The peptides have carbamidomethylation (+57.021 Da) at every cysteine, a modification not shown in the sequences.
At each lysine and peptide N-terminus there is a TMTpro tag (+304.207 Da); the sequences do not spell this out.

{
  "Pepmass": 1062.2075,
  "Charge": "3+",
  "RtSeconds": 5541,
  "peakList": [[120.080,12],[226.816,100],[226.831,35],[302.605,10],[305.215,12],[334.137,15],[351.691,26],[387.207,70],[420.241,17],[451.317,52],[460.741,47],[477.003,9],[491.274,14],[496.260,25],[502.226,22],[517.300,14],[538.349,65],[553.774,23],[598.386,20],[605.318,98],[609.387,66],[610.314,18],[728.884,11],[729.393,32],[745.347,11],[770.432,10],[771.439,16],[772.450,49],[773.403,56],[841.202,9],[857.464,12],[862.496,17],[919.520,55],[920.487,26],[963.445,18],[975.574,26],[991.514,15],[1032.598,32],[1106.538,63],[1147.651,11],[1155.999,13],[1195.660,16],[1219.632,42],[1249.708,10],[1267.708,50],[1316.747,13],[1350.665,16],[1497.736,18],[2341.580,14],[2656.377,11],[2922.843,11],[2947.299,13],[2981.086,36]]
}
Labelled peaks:
* 451.317 = y1 +K
* 538.349 = y2 +S
* 609.387 = y3 +A
* 772.450 = y4 +Y
* 919.520 = y5 +F
* 1032.598 = y6 +L
* 1316.747 = y9 +GLN
* 420.241 = b1 +D
* 491.274 = b2 +A
* 605.318 = b3 +N
* 773.403 = b5 +PA
* 920.487 = b6 +F
* 991.514 = b7 +A
* 1106.538 = b8 +D
* 1219.632 = b9 +L
* 1350.665 = b10 +M
* 1497.736 = b11 +F
* 334.137 = FAD internal
* 502.226 = PAFAD internal
* 120.080 = immonium F
* 305.215 = cleaved tag
Sequence: DANPAFADLMFEQNGLNLFYASK (0.90)
Monoisotopic mass: 3183.6196 Da
Backbone bonds with an ion: 17 of 22
Protein match: Major outer membrane protein (Bd0427, Q6MQN4)
Measured neutral mass: 3183.601 Da

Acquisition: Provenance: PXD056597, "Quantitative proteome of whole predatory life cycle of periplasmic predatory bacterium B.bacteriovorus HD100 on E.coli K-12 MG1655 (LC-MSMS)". The specimen is from Bdellovibrio bacteriovorus HD100. Digestion protease: trypsin. Recorded on Orbitrap Fusion Lumos.